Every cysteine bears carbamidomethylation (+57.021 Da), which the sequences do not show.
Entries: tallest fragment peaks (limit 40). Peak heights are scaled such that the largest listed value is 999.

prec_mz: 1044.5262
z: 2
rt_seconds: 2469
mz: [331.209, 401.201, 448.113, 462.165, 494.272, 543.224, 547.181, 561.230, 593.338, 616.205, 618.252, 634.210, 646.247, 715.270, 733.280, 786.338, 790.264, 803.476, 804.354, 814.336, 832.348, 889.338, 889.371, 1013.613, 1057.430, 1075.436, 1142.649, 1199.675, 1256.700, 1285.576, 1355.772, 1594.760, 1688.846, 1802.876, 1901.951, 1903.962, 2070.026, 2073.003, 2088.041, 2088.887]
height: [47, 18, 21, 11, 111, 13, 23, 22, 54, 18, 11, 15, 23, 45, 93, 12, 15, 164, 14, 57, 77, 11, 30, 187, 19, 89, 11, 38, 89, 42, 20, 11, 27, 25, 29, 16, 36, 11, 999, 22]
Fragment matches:
331.209,y3 +GVR
494.272,y4 +Y
593.338,y5 +V
803.476,y7 +PL
1013.613,y9 +PL
1142.649,y10 +E
1199.675,y11 +G
1256.700,y12 +G
1355.772,y13 +V
1802.876,y17
1901.951,y18 +V
401.201,b4
561.230,b5 +C
618.252,b6 +G
733.280,b7 +D
832.348,b8 +V
889.371,b9 +G
1075.436,b11 +GE
1285.576,b13 +PL
1594.760,b16 +PLV
543.224,b5-H2O
715.270,b7-H2O
814.336,b8-H2O
1057.430,b11-H2O
804.354,a8
2088.041,precursor
448.113,internal DCGD
462.165,internal SVDC
Interpretation: VSVDCGDVGGEPLPLVYGVR [99%]
Molecular formula: C91H146N24O30S | Calculated monoisotopic mass: 2087.0357 Da | Share of listed intensity explained: 91% | Bond coverage: 14 of 19 | Source protein: SURF1-like protein (surF1, A0A0H3CD96) | Protein positions: 76-95 | Organism: Caulobacter vibrioides | Order taken from the database: V1-S2, P12-L13, P14-L15, G18-R20

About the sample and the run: The sample derives from Caulobacter vibrioides NA1000. For digestion, trypsin was used. Instrument = timsTOF Pro.